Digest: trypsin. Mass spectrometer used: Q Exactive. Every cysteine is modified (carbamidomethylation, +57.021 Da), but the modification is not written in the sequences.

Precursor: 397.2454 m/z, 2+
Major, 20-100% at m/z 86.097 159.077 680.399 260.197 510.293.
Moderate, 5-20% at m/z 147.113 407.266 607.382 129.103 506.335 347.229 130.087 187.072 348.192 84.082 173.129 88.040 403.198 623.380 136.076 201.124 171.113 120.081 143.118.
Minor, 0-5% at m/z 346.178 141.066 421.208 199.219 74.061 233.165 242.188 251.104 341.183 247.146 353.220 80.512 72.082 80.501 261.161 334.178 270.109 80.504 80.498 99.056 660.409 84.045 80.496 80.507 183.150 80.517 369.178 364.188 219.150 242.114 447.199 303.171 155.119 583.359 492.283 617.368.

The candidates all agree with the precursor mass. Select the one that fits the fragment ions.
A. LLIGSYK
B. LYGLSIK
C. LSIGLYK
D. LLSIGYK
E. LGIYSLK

Answer: E, LGIYSLK.

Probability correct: 98%
Peaks accounted for: 84.082 imm(K-NH3), 86.097 imm(L/I), 129.103 y1-H2O, 130.087 y1-NH3, 136.076 imm(Y), 143.118 a2, 147.113 y1, 171.113 b2, 173.129 internal SL-CO, 201.124 internal SL, 242.188 y2-H2O, 251.104 internal YS, 260.197 y2, 334.178 internal GIY, 346.178 internal IYS-H2O, 347.229 y3, 364.188 internal IYS, 421.208 internal GIYS, 492.283 y4-H2O, 510.293 y4, 623.380 y5, 680.399 y6